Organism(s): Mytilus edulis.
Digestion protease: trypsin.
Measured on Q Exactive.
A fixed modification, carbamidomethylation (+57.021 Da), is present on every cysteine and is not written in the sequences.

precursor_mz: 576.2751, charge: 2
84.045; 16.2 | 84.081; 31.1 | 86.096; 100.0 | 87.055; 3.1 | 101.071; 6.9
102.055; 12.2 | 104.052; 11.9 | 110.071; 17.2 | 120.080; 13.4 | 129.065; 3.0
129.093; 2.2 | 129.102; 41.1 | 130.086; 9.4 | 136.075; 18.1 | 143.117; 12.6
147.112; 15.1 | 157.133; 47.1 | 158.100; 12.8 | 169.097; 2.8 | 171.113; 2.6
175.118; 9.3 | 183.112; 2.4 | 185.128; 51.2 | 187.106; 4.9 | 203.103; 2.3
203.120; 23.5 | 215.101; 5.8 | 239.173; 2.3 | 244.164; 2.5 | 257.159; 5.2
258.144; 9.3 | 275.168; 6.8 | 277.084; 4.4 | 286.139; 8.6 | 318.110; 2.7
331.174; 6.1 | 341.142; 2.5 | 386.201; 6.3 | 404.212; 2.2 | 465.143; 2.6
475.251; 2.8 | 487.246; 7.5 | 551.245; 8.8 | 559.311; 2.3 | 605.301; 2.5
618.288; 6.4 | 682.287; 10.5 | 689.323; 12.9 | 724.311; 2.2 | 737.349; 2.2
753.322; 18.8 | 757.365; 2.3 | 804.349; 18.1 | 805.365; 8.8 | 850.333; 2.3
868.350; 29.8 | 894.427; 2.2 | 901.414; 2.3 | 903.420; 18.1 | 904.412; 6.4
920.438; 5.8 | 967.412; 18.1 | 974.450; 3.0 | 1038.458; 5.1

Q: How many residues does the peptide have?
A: The peptide is 10 residues long.

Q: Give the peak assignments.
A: 147.112 y1 +K | 275.168 y2 +Q | 404.212 y3 +E | 551.245 y4 +M(+15.99) | 682.287 y5 +M | 753.322 y6 +A | 868.350 y7 +D | 967.412 y8 +V | 1038.458 y9 +A | 185.128 b2 +LA | 129.102 y1-H2O | 130.086 y1-NH3 | 257.159 y2-H2O | 258.144 y2-NH3 | 386.201 y3-H2O | 487.246 y4-CH4SO | 618.288 y5-CH4SO | 689.323 y6-CH4SO | 804.349 y7-CH4SO | 850.333 y7-H2O | 903.420 y8-CH4SO | 157.133 a2 | 143.117 internal AV-CO | 171.113 internal AV | 187.106 internal VD-CO | 215.101 internal VD | 277.084 internal M(+15.99)E | 286.139 internal AVD | 318.110 internal DAM | 465.143 internal DAMM(+15.99) | 84.045 imm(E-H2O) | 84.081 imm(K-NH3) | 86.096 imm(L/I) | 101.071 imm(Q) | 102.055 imm(E) | 104.052 imm(M)

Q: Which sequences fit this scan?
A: LAVDAMM(+15.99)EQK
How sure: fairly confident

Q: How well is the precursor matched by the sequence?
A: The m/z should be 576.2754 in theory, so the error is -0.5 ppm.

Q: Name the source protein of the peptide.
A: Winged helix-turn-helix domain-containing protein (MEDL_20272, A0A8S3RBI2), residues 326 to 335; number of other genes with the same peptide: 2.